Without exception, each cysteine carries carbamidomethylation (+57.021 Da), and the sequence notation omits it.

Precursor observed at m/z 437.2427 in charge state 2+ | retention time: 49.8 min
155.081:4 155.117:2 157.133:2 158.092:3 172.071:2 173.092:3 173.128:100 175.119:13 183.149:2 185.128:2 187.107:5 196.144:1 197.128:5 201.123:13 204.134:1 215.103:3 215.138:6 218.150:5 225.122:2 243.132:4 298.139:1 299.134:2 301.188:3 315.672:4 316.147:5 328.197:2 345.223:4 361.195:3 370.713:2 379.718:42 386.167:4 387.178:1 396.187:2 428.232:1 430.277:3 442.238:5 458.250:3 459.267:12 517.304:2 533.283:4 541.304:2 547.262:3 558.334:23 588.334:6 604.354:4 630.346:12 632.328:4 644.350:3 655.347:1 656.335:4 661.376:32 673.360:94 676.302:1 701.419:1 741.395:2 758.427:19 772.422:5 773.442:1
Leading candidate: SIGSPSAVR
Certainty: 85%
Molecular formula: C36H64N12O13
Backbone bonds with an ion: 3 of 8
Protein match: methylated-DNA--[protein]-cysteine S-methyltransferase (DY940_10750, A0ABD7K5H5)
Protein positions: 298-306
Protein's organism: Pseudomonas aeruginosa
Order taken from the database: S1-I2, G3-S6, A7-V8
Peak labels: 158.092 -> y1-NH3 | 173.128 -> a2 | 175.119 -> y1 | 201.123 -> b2 | 328.197 -> y3-NH3 | 345.223 -> y3 | 428.232 -> p-H2O++ | 655.347 -> y7-H2O | 656.335 -> y7-NH3 | 673.360 -> y7
Another precursor seems to contribute: IPGFRPGK [z=2] - 204.134 -> y2 | 301.188 -> y3 | 604.354 -> y5 | 661.376 -> y6 | 758.427 -> y7

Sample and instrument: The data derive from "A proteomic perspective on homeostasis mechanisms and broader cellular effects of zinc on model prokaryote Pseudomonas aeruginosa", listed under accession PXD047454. Sample origin: Pseudomonas aeruginosa PAO1. Recorded for this sample: material: cells; medium: M9 minimal medium; time: 16 h (mid-log phase). Digest: trypsin. Instrument | Q Exactive.